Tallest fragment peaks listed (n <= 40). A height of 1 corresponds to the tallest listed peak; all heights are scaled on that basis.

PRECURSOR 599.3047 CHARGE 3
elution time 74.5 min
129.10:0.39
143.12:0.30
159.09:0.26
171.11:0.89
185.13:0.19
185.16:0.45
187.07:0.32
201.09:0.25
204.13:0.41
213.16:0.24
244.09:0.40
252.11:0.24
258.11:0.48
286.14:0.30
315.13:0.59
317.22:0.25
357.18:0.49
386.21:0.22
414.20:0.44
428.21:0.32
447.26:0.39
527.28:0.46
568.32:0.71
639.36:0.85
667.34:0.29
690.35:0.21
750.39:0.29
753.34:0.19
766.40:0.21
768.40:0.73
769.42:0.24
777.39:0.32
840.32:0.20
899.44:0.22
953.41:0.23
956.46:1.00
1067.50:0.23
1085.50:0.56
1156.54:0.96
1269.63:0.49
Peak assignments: y_2 at 204.13; y_3 at 317.22; y_6 at 568.32; y_7 at 639.36; y_8 at 768.40; y_9 at 899.44; y_10 at 956.46; y_11 at 1085.50; y_12 at 1156.54; y_13 at 1269.63; b_2 at 171.11; b_4 at 357.18; b_5 at 428.21; b_6 at 527.28; y_1-H2O at 129.10; y_8-H2O at 750.39; y_11-H2O at 1067.50; a_2 at 143.12; internal IA at 185.13; internal VI-CO at 185.16; internal AD at 187.07; internal AE at 201.09; internal VI at 213.16; internal GAD at 244.09; internal GGH at 252.11; internal ADA at 258.11; internal DAV at 286.14; internal GADA at 315.13
Peptide: LGADAVIAEGMEAGGHIGK (prob. 0.99)
Theoretical neutral mass: 1794.8934 Da
Precursor error: -0.6 ppm
Share of listed intensity explained: 80%
Bonds covered: 13 of 18
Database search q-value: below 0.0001
Precursor neutral mass: 1794.892 Da

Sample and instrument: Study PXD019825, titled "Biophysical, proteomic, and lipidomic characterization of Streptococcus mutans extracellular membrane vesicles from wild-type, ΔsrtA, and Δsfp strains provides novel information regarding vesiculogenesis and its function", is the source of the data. The biological material was derived from Streptococcus mutans serotype C. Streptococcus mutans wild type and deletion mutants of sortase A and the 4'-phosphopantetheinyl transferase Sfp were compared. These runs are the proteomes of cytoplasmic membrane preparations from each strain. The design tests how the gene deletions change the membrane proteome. Conditions of this sample: material: cytoplasmic membrane; medium: Terleckyj defined medium; genotype: srtA deletion. Peptides were produced with trypsin as the protease. The experiment used Q Exactive HF as its mass spectrometer.